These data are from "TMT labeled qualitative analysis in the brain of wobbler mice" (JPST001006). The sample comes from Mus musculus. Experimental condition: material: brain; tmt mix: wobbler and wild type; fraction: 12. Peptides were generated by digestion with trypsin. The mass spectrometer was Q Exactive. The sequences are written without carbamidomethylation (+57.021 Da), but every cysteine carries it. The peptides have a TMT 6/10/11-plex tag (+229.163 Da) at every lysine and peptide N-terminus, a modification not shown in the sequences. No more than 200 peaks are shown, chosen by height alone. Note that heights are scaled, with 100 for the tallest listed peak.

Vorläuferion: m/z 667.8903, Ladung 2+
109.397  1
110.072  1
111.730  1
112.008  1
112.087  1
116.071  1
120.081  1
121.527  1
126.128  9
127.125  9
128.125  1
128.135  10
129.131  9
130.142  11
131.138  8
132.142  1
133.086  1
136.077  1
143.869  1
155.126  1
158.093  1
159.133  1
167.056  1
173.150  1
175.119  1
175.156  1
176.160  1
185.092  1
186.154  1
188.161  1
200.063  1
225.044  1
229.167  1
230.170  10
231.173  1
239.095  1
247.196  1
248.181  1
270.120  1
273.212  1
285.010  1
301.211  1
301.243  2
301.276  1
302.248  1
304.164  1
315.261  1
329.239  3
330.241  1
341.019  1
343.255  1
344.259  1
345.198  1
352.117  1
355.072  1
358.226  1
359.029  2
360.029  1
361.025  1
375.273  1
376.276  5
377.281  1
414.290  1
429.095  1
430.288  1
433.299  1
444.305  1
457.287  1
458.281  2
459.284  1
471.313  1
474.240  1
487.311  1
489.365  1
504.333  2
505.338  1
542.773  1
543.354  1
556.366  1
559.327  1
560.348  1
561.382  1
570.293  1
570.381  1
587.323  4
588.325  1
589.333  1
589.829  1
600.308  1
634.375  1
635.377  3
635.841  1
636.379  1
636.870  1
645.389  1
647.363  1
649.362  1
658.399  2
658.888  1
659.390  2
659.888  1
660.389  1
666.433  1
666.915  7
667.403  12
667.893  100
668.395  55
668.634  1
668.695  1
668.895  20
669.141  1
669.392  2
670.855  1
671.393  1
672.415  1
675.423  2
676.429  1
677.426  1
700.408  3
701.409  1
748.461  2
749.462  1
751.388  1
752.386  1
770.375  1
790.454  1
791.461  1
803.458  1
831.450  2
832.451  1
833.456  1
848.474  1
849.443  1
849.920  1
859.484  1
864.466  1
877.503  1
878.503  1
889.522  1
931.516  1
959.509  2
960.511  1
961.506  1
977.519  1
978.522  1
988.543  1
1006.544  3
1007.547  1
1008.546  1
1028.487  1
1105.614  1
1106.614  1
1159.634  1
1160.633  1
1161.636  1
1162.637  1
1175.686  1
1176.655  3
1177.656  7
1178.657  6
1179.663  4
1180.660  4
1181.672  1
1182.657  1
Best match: VEEIMQK
Confidence in the match: 0.99
Chemical formula: C53[13C]8H105N11[15N]2O17S; Calculated monoisotopic mass: 1333.7681 Da; Precursor error: -1.6 ppm; Bonds covered: 6 of 6; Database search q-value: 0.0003; Protein's organism: Mus musculus; Order not fixed by the main ion series: none
Fragment ions:
  667.89 prec 2+
  668.40 prec 2+ 13C
  668.90 prec 2+ 13C2
  130.14 reporter
  230.17 cleaved tag
  128.14 reporter
  126.13 reporter
  129.13 reporter
  127.13 reporter
  131.14 reporter
  376.28 y1
  587.32 b3
  329.24 b1
  635.38 y3
  1006.54 y6
  700.41 b4
  301.24 a1
  458.28 b2
  669.39 prec 2+ 13C3
  748.46 y4
  831.45 b5
  959.51 b6
  504.33 y2
  1007.55 y6 13C
  877.50 y5
  658.89 prec-H2O 2+
  701.41 b4 13C
  231.17 cleaved tag 13C
  588.33 b3 13C
  960.51 b6 13C
  559.33 a3
  636.38 y3 13C
  749.46 y4 13C
  377.28 y1 13C
  459.28 b2 13C
  832.45 b5 13C
  672.42 a4
  505.34 y2 13C
  330.24 b1 13C
  430.29 a2
  132.14 reporter 13C
  878.50 y5 13C
  1008.55 y6 13C2
  988.54 y6-H2O
  302.25 a1 13C
  803.46 a5
  487.31 y2-NH3
  931.52 a6
  859.48 y5-H2O
  128.13 reporter
  589.33 b3 13C2
  833.46 b5 13C2